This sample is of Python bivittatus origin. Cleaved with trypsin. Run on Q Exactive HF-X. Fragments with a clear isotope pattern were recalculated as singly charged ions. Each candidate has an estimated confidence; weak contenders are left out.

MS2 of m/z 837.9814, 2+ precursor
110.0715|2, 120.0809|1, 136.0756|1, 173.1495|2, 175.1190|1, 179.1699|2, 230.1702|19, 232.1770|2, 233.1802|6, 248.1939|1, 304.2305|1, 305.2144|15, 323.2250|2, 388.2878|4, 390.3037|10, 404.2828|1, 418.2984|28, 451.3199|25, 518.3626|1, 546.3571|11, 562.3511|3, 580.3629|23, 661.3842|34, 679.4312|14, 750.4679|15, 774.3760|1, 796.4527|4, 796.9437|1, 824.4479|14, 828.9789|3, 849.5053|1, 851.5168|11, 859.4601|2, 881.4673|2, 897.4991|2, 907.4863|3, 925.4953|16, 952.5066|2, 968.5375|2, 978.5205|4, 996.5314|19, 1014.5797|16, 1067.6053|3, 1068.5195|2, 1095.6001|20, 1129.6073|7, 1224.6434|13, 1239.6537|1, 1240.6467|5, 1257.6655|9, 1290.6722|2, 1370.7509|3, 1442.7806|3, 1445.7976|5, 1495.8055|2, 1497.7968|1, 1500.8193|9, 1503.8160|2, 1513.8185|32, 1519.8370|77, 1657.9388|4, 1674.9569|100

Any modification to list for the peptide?
Yes, it has a TMTpro tag on the N-terminus and a TMTpro tag on K9.

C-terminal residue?
Lysine, symbol K.

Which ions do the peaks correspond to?
451.3199 y1, 580.3629 y2, 679.4312 y3, 750.4679 y4, 851.5168 y5, 1014.5797 y6, 1129.6073 y7, 1257.6655 y8, 418.2984 b1, 546.3571 b2, 661.3842 b3, 824.4479 b4, 925.4953 b5, 996.5314 b6, 1095.6001 b7, 1224.6434 b8, 562.3511 y2-H2O, 1239.6537 y8-H2O, 1240.6467 y8-NH3, 907.4863 b5-H2O, 978.5205 b6-H2O, 390.3037 a1, 518.3626 a2, 796.4527 a4, 897.4991 a5, 968.5375 a6, 1067.6053 a7, 828.9789 prec-H2O++, 1674.9569 prec, 136.0756 imm Y, 305.2144 tag ion

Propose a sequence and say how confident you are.
  [TMTpro]-LQDYTAVEK[TMTpro] | confident